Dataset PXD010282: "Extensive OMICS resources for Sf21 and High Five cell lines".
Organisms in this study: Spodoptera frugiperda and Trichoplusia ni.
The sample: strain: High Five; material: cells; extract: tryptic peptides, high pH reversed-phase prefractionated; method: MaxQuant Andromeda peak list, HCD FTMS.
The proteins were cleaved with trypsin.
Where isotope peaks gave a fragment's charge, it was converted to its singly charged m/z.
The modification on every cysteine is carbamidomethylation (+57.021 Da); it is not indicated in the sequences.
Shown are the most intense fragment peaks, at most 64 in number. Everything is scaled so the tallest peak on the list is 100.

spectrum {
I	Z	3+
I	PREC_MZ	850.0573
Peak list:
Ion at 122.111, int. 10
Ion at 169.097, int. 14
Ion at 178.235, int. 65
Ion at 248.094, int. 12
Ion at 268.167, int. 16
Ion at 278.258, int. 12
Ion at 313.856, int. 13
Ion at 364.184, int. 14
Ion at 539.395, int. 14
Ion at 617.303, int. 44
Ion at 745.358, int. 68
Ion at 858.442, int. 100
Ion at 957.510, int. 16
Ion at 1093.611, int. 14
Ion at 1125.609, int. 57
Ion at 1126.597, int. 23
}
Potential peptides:
#1 MSSSVQQDTSEQDPAVIQANEQR - uncertain, 60%
Neutral mass: 2547.150 Da
Annotated peaks:
ion	m/z
int. PA	169.097
int. PAV	268.167
y5	617.303
y6	745.358
y7	858.442
y8	957.510
y10	1125.609